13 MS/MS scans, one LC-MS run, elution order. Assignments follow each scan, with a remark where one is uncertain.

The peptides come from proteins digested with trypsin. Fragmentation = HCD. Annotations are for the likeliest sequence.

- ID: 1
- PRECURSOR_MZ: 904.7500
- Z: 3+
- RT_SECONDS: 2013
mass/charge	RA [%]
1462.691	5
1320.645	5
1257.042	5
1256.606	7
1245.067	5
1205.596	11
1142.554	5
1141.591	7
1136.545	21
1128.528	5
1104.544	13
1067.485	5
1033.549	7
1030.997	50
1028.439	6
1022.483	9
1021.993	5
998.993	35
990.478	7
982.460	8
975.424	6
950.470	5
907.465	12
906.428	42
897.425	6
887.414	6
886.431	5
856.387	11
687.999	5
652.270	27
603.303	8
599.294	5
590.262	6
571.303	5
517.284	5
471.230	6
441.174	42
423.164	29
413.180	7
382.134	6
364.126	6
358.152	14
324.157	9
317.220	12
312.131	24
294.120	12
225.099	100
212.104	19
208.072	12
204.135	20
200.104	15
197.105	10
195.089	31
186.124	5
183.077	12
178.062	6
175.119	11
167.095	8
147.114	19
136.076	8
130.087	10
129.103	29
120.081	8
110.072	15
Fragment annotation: y1+ +K 147.114, y2+ +G 204.135, y3+ +L 317.220, y9+ 1033.549, y9++ 517.284, y11+ +GD 1205.596, y11++ 603.303, y12+ +D 1320.645, y14+ +AA 1462.691, y19++ 982.460, y20++ +P 1030.997, y22++ +PN 1136.545, b2+ +SH 225.099, b3+ +S 312.131, b4+ +E 441.174, b6+ +PN 652.270, b9+ +PPE 975.424, b11++ +FG 590.262, y1-H2O+ 129.103, y1-NH3+ 130.087, y2-H2O+ 186.124, y11-CH4SO++ 571.303, y19-CH4SO++ 950.470, y20-CH4SO++ 998.993, y20-H2O++ 1021.993, y20-NH3++ 1022.483, y22-CH4SO++ 1104.544, b3-H2O+ 294.120, b4-H2O+ 423.164, a2+ 197.105, a4+ 413.180, internal GAA 200.104, internal PN 212.104, internal PPE 324.157, imm(H) 110.072, imm(F) 120.081
Candidate: SHSEPNPPEFGAAADGDADRNM[+15.9949]ILGK [0.99]

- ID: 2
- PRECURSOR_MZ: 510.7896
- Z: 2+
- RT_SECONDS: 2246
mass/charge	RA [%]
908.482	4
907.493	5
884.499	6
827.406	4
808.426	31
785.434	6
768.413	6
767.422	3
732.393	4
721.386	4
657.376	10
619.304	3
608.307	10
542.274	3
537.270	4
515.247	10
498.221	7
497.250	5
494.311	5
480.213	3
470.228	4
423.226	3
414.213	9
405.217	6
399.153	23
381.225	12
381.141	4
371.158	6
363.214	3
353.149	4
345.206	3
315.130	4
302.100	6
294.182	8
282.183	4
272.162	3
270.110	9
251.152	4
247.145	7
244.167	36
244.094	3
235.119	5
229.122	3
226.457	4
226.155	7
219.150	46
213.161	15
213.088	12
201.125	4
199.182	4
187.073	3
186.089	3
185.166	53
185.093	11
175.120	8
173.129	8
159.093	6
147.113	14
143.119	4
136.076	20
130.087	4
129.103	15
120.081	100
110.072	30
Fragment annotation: y1+ +K 147.113, y2+ +F 294.182, y3+ +E 423.226, y4+ +N 537.270, y5+ +A 608.307, y6+ +L 721.386, y7+ +S 808.426, y8+ +V 907.493, b2+ +IV 213.161, y1-H2O+ 129.103, y1-NH3+ 130.087, y3-H2O+ 405.217, b3-H2O+ 282.183, a2+ 185.166, internal SLA 272.162, internal ANE 315.130, imm(F) 120.081
Candidate: IVSLANEFK [0.99]

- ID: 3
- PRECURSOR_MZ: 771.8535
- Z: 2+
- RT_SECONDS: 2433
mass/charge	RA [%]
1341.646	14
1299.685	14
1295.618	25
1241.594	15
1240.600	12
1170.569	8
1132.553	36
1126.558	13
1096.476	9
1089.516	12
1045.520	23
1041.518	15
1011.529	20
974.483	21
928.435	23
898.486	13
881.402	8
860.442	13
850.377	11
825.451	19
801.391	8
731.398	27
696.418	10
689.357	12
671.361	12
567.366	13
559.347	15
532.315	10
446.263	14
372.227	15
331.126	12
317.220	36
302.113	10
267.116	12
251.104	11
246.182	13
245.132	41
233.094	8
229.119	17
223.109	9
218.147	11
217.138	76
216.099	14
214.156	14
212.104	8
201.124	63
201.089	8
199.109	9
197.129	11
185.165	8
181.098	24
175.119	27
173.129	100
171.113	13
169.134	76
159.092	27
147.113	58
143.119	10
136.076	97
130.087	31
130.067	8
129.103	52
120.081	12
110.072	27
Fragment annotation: y1+ +R 175.119, y8+ 928.435, y9+ +L 1041.518, y10+ +E 1170.569, y11+ +A 1241.594, b2+ +WD 302.113, imm(H) 110.072, imm(W) 159.092
Candidate: WDAELGGEHMELR [0.90]
Another precursor seems to contribute: LMYSANEGDIEGIK (2+), giving y1+ 147.113, b2+ 245.132, y3+ 317.220, y4+ 446.263, y5+ 559.347, y7+ 731.398, y8+ 860.442, y9+ 974.483, y10+ 1045.520, y11+ 1132.553, y12+ 1295.618

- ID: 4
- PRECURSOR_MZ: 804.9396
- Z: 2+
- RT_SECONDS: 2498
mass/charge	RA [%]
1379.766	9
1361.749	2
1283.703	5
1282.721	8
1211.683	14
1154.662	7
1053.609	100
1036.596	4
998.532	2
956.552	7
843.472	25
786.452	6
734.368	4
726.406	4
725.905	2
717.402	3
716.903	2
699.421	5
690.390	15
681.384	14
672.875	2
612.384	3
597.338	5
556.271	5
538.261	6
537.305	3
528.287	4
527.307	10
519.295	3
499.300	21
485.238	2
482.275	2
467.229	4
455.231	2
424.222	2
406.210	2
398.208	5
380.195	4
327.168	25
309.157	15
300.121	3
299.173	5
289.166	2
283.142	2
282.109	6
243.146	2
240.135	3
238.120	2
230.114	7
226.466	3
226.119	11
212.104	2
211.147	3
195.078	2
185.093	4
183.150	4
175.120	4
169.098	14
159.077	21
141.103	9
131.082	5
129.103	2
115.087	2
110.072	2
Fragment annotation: y1+ +R 175.120, y2+ +N 289.166, y9+ 1154.662, y10+ +Q 1282.721, y12++ +PA 725.905, b2+ +AS 159.077, b4+ +PA 327.168, b5+ +Q 455.231, y12-H2O++ 716.903, y12-NH3++ 717.402, b3-H2O+ 238.120, b4-H2O+ 309.157, b9-H2O++ 482.275, a2+ 131.082, a4+ 299.173, internal TRIQ 499.300
Candidate: ASPAQRTRIQNPNR [0.60] or ASAPQRTRIQNPNR [0.30]
The peaks leave doubt about the order of one residue pair.

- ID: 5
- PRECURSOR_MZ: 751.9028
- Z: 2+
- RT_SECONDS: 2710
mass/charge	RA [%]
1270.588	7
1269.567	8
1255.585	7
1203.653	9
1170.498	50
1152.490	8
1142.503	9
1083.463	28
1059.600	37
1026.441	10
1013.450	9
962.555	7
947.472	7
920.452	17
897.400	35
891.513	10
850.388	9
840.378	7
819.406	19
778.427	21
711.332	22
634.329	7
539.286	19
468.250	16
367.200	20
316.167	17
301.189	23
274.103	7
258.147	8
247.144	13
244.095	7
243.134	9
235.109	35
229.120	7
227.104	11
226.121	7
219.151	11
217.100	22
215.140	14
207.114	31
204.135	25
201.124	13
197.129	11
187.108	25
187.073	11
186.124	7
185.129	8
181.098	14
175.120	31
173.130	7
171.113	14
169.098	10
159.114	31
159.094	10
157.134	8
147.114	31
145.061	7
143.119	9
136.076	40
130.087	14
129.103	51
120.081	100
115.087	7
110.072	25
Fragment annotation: y1+ +R 175.120, y7+ 778.427, y8+ +L 891.513, y9+ +A 962.555, y10+ +P 1059.600, y12+ +GS 1203.653, b2+ +AD 187.073, imm(Y) 136.076
Candidate: ADLGSPALGQGVVYR [0.90]
Another precursor seems to contribute: FSVSGEGEGDATYGK (2+), giving y1+ 147.114, y2+ 204.135, b2+ 235.109, y3+ 367.200, y4+ 468.250, y5+ 539.286, y7+ 711.332, y8+ 840.378, y9+ 897.400, y10+ 1026.441, y11+ 1083.463, y12+ 1170.498, y13+ 1269.567

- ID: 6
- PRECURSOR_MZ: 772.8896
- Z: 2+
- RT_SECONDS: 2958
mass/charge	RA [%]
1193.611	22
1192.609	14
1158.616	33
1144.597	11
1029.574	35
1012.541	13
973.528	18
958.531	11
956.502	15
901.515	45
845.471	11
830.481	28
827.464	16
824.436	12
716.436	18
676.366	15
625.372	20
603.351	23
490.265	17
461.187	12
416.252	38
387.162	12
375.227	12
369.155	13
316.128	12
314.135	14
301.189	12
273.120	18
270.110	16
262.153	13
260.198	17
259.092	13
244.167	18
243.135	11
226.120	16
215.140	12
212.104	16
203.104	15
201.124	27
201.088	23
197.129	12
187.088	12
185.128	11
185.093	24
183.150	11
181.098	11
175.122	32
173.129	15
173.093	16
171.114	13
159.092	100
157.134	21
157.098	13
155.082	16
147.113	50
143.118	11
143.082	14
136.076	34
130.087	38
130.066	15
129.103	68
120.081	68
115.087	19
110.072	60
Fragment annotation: y1+ +R 175.122, y2+ +S 262.153, y4+ +EV 490.265, y5+ +I 603.351, y6+ +I 716.436, y7+ +N 830.481, y8+ +A 901.515, y9+ +Q 1029.574, y10+ +E 1158.616, b2+ +EA 201.088, y9-NH3+ 1012.541, b3-H2O+ 369.155, a2+ 173.093, imm(W) 159.092
Candidate: EAWEQANIIEVSR [0.99]

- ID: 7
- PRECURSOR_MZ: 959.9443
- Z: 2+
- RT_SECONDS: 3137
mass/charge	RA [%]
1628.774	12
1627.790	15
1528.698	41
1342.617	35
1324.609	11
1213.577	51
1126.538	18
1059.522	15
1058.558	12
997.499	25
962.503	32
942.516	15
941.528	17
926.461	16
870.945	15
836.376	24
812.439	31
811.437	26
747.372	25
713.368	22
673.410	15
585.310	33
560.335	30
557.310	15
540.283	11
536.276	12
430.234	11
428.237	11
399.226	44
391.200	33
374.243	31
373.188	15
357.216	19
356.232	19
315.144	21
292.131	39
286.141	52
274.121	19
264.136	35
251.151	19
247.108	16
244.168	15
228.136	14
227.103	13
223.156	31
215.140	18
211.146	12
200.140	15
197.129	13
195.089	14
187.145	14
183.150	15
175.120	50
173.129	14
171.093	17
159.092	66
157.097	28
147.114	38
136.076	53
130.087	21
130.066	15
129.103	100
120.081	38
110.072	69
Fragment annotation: y1+ +R 175.120, y7+ 811.437, y8+ +D 926.461, y9+ +A 997.499, y10+ +E 1126.538, y11+ +S 1213.577, y12+ +E 1342.617, y13+ +W 1528.698, b2+ +QY 292.131, b3+ +V 391.200, y12-H2O+ 1324.609, b2-H2O+ 274.121, b3-H2O+ 373.188, a2+ 264.136, imm(Y) 136.076, imm(W) 159.092
Candidate: QYVWESEADSSSYVIR [0.99]

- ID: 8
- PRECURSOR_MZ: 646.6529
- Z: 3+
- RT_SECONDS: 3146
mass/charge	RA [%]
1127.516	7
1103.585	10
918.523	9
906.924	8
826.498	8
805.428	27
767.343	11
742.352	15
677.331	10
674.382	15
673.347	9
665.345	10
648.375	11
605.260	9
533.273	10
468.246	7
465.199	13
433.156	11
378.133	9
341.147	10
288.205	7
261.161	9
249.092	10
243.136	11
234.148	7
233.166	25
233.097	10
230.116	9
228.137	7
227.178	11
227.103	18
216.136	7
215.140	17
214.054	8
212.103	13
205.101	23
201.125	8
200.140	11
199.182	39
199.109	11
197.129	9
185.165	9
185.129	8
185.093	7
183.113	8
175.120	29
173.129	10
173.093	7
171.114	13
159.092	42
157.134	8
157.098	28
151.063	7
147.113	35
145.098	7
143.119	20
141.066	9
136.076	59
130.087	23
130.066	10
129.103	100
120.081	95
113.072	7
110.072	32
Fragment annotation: y1+ +K 147.113, y2+ +S 234.148, y4+ +YA 468.246, y9+ 1127.516, b2+ +LF 261.161, b7+ 674.382, y1-H2O+ 129.103, y1-NH3+ 130.087, y2-H2O+ 216.136, b10-H2O+ 1103.585, a2+ 233.166, internal TAG-H2O 212.103, internal TAG 230.116, imm(H) 110.072, imm(F) 120.081, imm(Y) 136.076
Candidate: LFTAGIAHFYEGYYASK [0.90]

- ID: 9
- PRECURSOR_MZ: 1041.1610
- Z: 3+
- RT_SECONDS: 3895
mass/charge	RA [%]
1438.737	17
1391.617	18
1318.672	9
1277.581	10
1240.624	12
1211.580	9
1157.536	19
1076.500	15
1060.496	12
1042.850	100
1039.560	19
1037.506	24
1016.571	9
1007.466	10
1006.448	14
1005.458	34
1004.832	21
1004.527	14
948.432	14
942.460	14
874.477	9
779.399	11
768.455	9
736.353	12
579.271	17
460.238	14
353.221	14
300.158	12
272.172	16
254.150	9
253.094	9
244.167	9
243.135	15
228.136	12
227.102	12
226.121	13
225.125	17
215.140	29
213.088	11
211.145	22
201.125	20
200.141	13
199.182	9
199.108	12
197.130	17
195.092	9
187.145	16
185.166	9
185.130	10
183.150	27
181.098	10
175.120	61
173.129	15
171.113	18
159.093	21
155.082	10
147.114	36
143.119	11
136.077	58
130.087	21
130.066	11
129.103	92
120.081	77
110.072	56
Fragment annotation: y1+ +R 175.120, y2+ +P 272.172, y4+ +GM 460.238, y6+ +FE 736.353, y8+ +PD 948.432, y9+ +G 1005.458, y10+ +A 1076.500, y12+ +SN 1277.581, y13+ +N 1391.617, b6+ 768.455, internal AGP 226.121, imm(H) 110.072, imm(F) 120.081
Candidate: HKLEFISIFTDDGNINSNAGPDFEGMPR [0.90]

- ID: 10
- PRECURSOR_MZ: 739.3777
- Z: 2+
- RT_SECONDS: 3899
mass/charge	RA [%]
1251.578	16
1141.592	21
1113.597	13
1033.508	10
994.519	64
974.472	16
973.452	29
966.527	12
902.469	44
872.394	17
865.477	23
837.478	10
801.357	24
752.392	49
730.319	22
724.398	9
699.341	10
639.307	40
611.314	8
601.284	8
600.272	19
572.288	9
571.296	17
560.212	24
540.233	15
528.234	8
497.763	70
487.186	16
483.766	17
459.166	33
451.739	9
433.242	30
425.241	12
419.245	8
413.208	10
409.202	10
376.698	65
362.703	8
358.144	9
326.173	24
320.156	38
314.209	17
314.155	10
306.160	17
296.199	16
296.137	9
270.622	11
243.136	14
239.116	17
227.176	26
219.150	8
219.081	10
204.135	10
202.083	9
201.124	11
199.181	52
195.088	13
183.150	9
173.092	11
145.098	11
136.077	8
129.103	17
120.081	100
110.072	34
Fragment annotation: y2+ +GK 204.135, y8+ 902.469, y8++ 451.739, y9+ +M 1033.508, y11+ +SM 1251.578, b2+ +IL 227.176, b3+ +S 314.209, y1-H2O+ 129.103, b3-H2O+ 296.199, a2+ 199.181
Candidate: ILSMMPMEELVGK [0.90]

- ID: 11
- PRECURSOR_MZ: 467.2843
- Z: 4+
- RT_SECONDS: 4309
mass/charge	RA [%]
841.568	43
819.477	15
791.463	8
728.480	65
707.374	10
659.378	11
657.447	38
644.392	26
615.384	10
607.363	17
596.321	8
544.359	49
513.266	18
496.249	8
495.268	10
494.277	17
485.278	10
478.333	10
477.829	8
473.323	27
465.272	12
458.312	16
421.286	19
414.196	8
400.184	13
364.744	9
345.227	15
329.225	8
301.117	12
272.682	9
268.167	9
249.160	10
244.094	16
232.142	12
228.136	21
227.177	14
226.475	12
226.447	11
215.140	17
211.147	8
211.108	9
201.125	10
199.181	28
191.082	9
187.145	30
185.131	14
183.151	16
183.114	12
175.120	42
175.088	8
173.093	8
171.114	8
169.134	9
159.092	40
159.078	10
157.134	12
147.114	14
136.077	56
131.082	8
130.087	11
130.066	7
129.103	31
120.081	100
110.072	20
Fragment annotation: y1+ +R 175.120, y4+ +GLK 473.323, y5+ +A 544.359, y5++ 272.682, y6+ +L 657.447, y6++ 329.225, y7+ +A 728.480, y7++ 364.744, y8+ +L 841.568, y8++ 421.286, y9++ +L 477.829, b2+ +LN 228.136, b4+ +EG 414.196, b5+ +V 513.266, b2-NH3+ 211.108, b5-NH3+ 496.249, a5+ 485.278, internal NEG 301.117, internal NEGV 400.184
Candidate: LNEGVVQATLLALAGLKR [0.99]
Another precursor seems to contribute: HSIGVLFWLLGR (3+), giving y2+ 232.142, y3+ 345.227, y4+ 458.312, b5+ 494.277, b6+ 607.363, y5+ 644.392, y6+ 791.463

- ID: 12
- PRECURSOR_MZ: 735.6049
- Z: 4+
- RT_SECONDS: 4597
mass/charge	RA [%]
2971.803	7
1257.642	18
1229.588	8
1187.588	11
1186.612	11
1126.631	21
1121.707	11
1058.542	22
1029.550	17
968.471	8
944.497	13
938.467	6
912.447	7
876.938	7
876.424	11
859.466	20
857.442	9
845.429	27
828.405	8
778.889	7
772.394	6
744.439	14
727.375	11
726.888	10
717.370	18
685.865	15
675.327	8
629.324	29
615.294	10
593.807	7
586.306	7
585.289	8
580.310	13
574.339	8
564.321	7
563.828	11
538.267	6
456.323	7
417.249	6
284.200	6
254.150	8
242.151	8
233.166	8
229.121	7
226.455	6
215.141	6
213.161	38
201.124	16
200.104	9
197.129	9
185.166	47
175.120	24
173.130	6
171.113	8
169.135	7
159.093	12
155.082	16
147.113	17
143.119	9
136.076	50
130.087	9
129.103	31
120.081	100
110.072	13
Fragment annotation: y1+ +R 175.120, y4+ +AYE 538.267, y5+ +H 675.327, y8+ +GHV 968.471, y10+ +FN 1229.588, y10++ 615.294, y13++ +DLV 778.889, y14++ +V 828.405, y16++ +YG 938.467, b2+ +VA 171.113, b7+ 772.394, a2+ 143.119, imm(H) 110.072, imm(F) 120.081, imm(Y) 136.076
Candidate: VAMEDLLYEYGVDLVFNGHVHAYER [0.90]

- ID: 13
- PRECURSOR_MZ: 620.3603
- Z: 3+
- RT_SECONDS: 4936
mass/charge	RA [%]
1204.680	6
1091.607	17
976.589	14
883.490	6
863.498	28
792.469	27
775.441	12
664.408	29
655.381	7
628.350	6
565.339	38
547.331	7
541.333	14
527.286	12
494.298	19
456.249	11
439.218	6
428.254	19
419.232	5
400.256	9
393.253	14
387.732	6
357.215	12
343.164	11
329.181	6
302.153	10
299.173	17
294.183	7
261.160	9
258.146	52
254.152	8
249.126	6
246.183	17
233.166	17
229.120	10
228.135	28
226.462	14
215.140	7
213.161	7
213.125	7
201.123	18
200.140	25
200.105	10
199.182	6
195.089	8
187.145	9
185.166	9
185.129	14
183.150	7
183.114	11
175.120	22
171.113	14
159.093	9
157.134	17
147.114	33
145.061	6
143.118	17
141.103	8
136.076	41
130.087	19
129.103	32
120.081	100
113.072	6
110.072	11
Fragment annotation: y1+ +K 147.114, y2+ +V 246.183, y3+ +F 393.253, y4+ +T 494.298, y5+ +A 565.339, y6+ +V 664.408, y7+ +Q 792.469, y8+ +A 863.498, y9+ +L 976.589, y10+ +D 1091.607, y11+ +L 1204.680, b2+ +SG 145.061, b3+ +L 258.146, b4+ +V 357.215, b5+ +A 428.254, b6+ +L 541.333, b7+ +N 655.381, b9+ +LD 883.490, y1-H2O+ 129.103, y1-NH3+ 130.087, y5-H2O+ 547.331, y7-NH3+ 775.441, y7-H2O++ 387.732, a5+ 400.256, internal GL-CO 143.118, internal AL-CO 157.134, internal GL 171.113, internal AL 185.129, internal LV-CO 185.166, internal AQ 200.105, internal LN-CO 200.140, internal LD-CO 201.123, internal LV 213.161, internal LN 228.135, internal LD 229.120, internal TF 249.126, internal ALN 299.173, internal NLD 343.164, internal VATF 419.232, internal LNLD 456.249, imm(F) 120.081
Candidate: SGLVALNLDLAQVATFVK [0.99]